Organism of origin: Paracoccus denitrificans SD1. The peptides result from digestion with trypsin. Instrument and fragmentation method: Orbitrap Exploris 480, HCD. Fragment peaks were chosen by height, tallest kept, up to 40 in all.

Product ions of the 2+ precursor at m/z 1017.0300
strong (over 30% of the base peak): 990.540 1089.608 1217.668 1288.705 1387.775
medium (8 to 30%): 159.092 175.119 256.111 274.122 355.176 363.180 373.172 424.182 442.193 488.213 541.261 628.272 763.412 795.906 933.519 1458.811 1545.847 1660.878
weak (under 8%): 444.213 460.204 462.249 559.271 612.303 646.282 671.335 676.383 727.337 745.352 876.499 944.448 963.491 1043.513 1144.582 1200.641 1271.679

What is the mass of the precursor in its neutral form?
2032.045 Da, which is the difference m/z − 1.00728 multiplied by 2.

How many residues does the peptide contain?
A total of 20 residues.

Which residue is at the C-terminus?
Arginine, i.e. R.

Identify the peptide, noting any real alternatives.
WSVDSAVAQVGGLSTLVGMR
Posterior probability: 99%

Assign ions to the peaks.
990.54 = y10 | 1288.71 = y13 | 1089.61 = y11 | 1217.67 = y12 | 1387.78 = y14 | 363.18 = y3 | 933.52 = y9 | 763.41 = y7 | 159.09 = immonium W | 1545.85 = y16 | 1458.81 = y15 | 628.27 = b6-H2O | 1660.88 = y17 | 175.12 = y1 | 488.21 = b4 | 355.18 = b3-H2O | 373.17 = int VDSA | 256.11 = b2-H2O | 274.12 = b2 | 745.35 = b7 | 646.28 = b6 | 727.34 = b7-H2O | 944.45 = b9 | 462.25 = y4 | 1200.64 = y12-NH3 | 676.38 = y6 | 1271.68 = y13-NH3 | 1043.51 = b10 | 876.50 = y8

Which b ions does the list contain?
b2, b4, b6, b7, b9 and b10.

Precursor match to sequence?
The mass error is +2.1 ppm, as the calculated m/z is 1017.0279.

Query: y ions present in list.
y1, y3, y4, y6, y7, y8, y9, y10, y11, y12, y13, y14, y15, y16 and y17.